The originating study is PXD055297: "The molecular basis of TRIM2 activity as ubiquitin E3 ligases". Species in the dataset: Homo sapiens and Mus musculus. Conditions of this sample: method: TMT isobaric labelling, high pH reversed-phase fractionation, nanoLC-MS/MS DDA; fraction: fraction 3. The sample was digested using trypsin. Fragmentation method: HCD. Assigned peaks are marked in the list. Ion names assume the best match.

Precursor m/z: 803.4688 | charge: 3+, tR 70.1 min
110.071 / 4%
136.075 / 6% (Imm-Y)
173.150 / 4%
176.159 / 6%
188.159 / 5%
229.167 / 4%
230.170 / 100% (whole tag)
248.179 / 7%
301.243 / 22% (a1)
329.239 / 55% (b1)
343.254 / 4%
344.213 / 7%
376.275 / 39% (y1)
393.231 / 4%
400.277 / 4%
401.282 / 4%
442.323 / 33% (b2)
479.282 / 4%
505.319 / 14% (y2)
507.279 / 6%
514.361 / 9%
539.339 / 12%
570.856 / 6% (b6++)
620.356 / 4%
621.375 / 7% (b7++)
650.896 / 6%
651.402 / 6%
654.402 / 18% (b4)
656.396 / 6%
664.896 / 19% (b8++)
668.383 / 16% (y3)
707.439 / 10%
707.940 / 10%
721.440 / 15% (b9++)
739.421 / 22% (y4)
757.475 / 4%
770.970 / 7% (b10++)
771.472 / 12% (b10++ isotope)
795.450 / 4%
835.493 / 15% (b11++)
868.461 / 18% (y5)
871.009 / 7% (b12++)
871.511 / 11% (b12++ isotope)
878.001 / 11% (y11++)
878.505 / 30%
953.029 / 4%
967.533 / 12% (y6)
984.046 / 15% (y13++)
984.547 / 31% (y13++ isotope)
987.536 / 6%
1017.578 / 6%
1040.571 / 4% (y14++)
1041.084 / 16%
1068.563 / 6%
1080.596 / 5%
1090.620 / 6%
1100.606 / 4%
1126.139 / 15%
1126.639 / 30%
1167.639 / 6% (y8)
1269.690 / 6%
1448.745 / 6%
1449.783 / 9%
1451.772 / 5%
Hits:
1. [+229.1629]-VLPDK[+229.1629]ETSLVEAYEK[+229.1629], confident
Mods: a TMT 6/10/11-plex tag on the N-terminus, a TMT 6/10/11-plex tag on K5 and a TMT 6/10/11-plex tag on K15; Formula: C101[13C]12H185N20[15N]3O33; Monoisotopic mass: 2407.3819 Da; Share of listed intensity explained: 64%; Cleavages seen: 12 of 14; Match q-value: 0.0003; Cleavage: one end was not made by the enzyme; Residues whose order the peaks leave open: P3-D4, K5-E6